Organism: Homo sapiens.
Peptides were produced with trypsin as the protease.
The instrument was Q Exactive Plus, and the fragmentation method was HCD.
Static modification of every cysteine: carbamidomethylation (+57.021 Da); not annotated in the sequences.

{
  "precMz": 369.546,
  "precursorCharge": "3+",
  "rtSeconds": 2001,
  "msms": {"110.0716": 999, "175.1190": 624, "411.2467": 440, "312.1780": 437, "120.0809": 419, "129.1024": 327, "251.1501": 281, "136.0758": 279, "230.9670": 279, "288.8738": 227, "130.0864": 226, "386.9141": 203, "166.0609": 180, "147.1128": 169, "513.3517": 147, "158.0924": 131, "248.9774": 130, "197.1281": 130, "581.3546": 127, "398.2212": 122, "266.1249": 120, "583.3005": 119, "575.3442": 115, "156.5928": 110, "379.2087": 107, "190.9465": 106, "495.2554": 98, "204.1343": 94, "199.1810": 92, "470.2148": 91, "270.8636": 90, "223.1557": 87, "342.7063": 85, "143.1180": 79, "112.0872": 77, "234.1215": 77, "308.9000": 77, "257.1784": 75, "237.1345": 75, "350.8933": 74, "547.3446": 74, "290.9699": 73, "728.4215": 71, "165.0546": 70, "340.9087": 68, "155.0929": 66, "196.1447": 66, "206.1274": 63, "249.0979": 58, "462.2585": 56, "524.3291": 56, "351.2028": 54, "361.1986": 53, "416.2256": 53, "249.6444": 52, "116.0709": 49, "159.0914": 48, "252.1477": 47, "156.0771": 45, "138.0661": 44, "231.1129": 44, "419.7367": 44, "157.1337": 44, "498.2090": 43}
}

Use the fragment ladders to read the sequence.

Precursor m/z 369.546, charge 3+, neutral mass 1105.616 Da.

Start at 19.018 (water plus a proton) and follow the y series from the C-terminus:
y1 175.1190: +156.1012 = R
y2 312.1780: +137.0590 = H
y3 411.2467: +99.0687 = V
y4 524.3291: +113.0824 = L/I
y5 581.3546: +57.0255 = G
y6 728.4215: +147.0669 = F
Mass difference, last y ion to MH+: 378.20 = an unresolved gap

We read the b series from the N-terminus, starting from a proton (1.007):
b2 251.1501: +250.1428 = a gap consistent with H + L/I
b3 379.2087: +128.0586 = Q
b5 583.3005: +204.0918 = a gap consistent with F + G

These singly charged ions give only part of the sequence: (250.1428 Da)QFGLVHR. Leu and Ile weigh the same, so both are written L.

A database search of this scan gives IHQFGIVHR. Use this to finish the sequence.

250.1428: IH, 250.143 by calculation
The whole peptide comes to 1105.614 Da, against 1105.616 measured.

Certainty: 0.99
Peak identities: immonium H at 110.0716, y1 at 175.1190, y3 at 411.2467, y2 at 312.1780, immonium F at 120.0809, b2 at 251.1501, y1-NH3 at 158.0924, y5 at 581.3546, int HQ at 266.1249, b5 at 583.3005, y2++ at 156.5928, b3 at 379.2087, int HQFG at 470.2148, a2 at 223.1557, immonium R-NH3 at 112.0872, int VH at 237.1345, y6 at 728.4215, y3++ at 206.1274, y4 at 524.3291, b3-H2O at 361.1986